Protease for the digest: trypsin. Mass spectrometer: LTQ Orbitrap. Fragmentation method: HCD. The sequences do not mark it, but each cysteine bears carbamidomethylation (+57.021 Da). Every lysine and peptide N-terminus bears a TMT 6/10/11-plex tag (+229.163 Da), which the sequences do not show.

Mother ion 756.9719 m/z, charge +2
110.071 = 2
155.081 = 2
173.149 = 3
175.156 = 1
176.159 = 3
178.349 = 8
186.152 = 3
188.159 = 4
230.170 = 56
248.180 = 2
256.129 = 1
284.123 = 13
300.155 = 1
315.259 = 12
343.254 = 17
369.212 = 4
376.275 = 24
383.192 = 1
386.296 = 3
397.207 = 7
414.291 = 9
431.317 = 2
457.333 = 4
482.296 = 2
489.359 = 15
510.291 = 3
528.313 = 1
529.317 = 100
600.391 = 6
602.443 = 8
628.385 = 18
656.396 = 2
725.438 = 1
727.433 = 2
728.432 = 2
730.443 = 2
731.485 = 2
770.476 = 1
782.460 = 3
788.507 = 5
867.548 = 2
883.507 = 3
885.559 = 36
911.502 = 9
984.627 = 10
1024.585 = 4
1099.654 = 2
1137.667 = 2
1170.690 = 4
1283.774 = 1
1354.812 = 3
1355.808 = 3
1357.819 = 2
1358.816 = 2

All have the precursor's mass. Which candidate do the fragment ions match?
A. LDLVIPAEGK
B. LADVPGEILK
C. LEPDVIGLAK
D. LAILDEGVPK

It's B: LADVPGEILK. Matched b and y ions: 5 for A, 18 for B, 4 for C and 6 for D.

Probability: 0.99
Fragment ions: 155.081: internal PG | 230.170: whole tag | 284.123: internal PGE | 300.155: internal GEI | 315.259: a1 | 343.254: b1 | 376.275: y1 | 383.192: internal ADVP | 386.296: a2 | 397.207: internal PGEI | 414.291: b2 | 489.359: y2 | 510.291: internal PGEIL | 529.317: b3 | 600.391: a4 | 602.443: y3 | 628.385: b4 | 725.438: b5 | 731.485: y4 | 782.460: b6 | 788.507: y5 | 867.548: y6-H2O | 883.507: a7 | 885.559: y6 | 911.502: b7 | 984.627: y7 | 1024.585: b8 | 1099.654: y8 | 1137.667: b9 | 1170.690: y9